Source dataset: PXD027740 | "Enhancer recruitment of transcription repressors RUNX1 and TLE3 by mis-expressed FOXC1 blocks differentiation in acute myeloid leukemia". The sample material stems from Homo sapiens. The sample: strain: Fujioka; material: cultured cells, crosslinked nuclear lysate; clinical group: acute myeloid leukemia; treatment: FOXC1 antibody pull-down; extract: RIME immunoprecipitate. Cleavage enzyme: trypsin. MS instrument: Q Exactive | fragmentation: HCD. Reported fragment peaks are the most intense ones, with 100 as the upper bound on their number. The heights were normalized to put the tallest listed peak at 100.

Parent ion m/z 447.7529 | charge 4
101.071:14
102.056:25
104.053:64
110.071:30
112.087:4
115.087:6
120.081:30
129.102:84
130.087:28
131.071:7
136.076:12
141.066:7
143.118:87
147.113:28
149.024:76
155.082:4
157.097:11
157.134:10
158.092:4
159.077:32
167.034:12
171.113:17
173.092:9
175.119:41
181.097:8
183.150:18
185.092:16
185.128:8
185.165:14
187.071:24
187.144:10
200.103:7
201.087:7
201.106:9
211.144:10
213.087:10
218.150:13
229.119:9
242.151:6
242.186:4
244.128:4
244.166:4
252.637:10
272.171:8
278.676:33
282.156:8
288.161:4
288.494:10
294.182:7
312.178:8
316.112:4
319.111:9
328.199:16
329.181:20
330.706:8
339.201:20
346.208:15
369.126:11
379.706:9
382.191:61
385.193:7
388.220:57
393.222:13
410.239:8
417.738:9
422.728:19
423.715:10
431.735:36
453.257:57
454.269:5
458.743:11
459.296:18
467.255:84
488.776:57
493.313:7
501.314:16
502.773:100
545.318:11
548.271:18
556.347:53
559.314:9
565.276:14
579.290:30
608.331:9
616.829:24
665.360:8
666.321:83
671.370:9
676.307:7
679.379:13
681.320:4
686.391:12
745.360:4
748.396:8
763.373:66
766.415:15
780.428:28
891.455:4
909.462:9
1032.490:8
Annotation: 147.113 [y1+ +K]; 218.150 [y2+ +A]; 346.208 [y3+ +Q]; 459.296 [y4+ +L]; 556.347 [y5+ +P]; 278.676 [y5++]; 671.370 [y6+ +D]; 175.119 [b4+++]; 330.706 [b5++ +H]; 388.220 [b6++ +D]; 431.735 [b7++ +S]; 288.161 [b7+++]; 467.255 [b8++ +A]; 502.773 [b9++ +A]; 559.314 [b10++ +L]; 616.829 [b11++ +D]; 665.360 [b12++ +P]; 129.102 [y1-H2O+]; 130.087 [y1-NH3+]; 328.199 [y3-H2O+]; 329.181 [y3-NH3+]; 379.706 [b6-NH3++]; 422.728 [b7-H2O++]; 458.743 [b8-NH3++]; 339.201 [int(PLQ)]; 410.239 [int(PLQA)]; 101.071 [Q immonium]; 110.071 [H immonium]; 112.087 [R-NH3 immonium]
Leading candidate: RRPLHDSAALDPLQAK
Reliability: near certain
Backbone bonds with an ion: 12 of 15; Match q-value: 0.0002; Organism: Homo sapiens; Observed mass: 1786.982 Da